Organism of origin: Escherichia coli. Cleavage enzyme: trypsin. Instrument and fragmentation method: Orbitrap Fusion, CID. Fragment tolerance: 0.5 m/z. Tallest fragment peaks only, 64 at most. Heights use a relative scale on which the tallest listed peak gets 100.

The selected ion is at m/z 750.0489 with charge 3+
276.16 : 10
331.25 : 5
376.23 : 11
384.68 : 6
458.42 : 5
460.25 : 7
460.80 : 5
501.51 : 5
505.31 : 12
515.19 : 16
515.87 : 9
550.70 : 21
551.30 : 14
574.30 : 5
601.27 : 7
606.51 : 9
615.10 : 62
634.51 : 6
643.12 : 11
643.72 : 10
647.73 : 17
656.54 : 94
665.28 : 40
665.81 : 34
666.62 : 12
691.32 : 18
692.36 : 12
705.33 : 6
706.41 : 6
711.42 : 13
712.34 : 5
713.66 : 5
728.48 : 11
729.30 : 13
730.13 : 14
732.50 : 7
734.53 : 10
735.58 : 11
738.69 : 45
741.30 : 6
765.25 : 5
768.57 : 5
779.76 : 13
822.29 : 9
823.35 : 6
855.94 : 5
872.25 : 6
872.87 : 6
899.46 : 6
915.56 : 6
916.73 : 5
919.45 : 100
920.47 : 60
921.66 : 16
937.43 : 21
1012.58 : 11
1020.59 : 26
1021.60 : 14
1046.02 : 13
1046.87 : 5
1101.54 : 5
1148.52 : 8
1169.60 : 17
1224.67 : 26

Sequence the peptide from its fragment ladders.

The precursor appears at m/z 750.0489 with charge 3+; its neutral mass is 2247.125 Da.

The y-ion series, read from the C-terminus, with a start of 19.018 (water plus a proton):
y1 376.23: +357.21 = K(+229.16)
y2 505.31: +129.08 = E
y3 691.32: +186.01 = W
y4 822.29: +130.97 = M
y5 919.45: +97.16 = P
y6 1020.59: +101.14 = T
y7 1148.52: +127.93 = Q
Last y -> MH+ (whole peptide): 1099.61 = a stretch that the mass alone does not identify

b series (read from the N-terminus; start 1.007, a proton):
b 574.30: +573.29 = a stretch that the mass alone does not identify
b 711.42: +137.12 = H
b 768.57: +57.15 = G
b 915.56: +146.99 = F

Between the cleavages of b 915.56 and y 1148.52, by the precursor mass: 185.06 = a gap that could be A + N, or G + Q

That gives <573.29>HGF<185.06>QTPMWEK[+229.1629]; these steps do not settle the rest.

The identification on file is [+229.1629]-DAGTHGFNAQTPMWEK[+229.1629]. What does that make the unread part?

[+229.1629]-DAGT weighs 573.296, for the gap of 573.29.
NA weighs 185.080, for the gap of 185.06.
The peptide's calculated mass is 2247.115 Da.

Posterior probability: 99%
Peaks accounted for: 376.23 = y1, 384.68 = b6++, 458.42 = b7++, 460.25 = y5++, 505.31 = y2, 515.19 = b8++, 550.70 = b9++, 574.30 = b4, 601.27 = y8-H2O++, 615.10 = b10++, 656.54 = b11-H2O++, 665.28 = b11++, 691.32 = y3, 711.42 = b5, 712.34 = b5 13C, 768.57 = b6, 779.76 = b13++, 822.29 = y4, 823.35 = y4 13C, 915.56 = b7, 919.45 = y5, 920.47 = y5 13C, 937.43 = b15++, 1020.59 = y6, 1021.60 = y6 13C, 1148.52 = y7